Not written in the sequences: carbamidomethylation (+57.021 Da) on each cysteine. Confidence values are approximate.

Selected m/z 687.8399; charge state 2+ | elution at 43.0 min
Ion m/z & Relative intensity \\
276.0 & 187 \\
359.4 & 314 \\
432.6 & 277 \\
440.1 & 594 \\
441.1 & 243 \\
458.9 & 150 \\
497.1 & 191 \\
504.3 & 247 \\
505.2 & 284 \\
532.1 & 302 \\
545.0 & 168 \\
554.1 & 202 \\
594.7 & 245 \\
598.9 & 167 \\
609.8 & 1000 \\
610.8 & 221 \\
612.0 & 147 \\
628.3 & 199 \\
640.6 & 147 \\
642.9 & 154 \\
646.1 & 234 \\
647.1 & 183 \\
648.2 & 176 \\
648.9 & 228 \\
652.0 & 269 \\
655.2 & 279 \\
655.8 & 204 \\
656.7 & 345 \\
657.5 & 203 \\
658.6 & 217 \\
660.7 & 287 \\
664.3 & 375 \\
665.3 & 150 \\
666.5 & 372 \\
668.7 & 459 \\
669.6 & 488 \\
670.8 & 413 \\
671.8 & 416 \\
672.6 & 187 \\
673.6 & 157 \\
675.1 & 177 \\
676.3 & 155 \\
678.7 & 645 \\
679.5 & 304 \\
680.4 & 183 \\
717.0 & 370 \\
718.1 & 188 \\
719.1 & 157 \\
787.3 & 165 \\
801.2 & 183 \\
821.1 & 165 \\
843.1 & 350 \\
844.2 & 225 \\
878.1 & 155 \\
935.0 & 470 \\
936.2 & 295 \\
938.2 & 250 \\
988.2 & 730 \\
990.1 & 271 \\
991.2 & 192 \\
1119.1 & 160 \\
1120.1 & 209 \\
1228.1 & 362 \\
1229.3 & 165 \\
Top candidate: GVVEFCEGGPPVK (near certain, 99%)
Modified residues: only the fixed ones
Formula: C61H95N15O19S
Calculated monoisotopic mass: 1373.6649 Da
Share of listed intensity explained: 32%
Backbone bonds with an ion: 8 of 12
Order not fixed by the main ion series: G1-V2, C6-E7, P10-V12
What each peak is:
- y_4, 440.1
- y_5, 497.1
- y_6, 554.1
- y_8, 843.1
- y_9, 990.1
- y_10, 1119.1
- y_11²⁺, 609.8
- b_5, 532.1
- b_7, 821.1
- b_8, 878.1
- b_9, 935.0
- b_12, 1228.1
- parent-H2O²⁺, 678.7
- y_4 13C, 441.1
- y_8 13C, 844.2
- y_9 13C, 991.2
- b_12 13C, 1229.3

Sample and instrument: The enzyme used for digestion was trypsin. Fragmented using CID. Expect fragment mass errors of up to 0.5 m/z.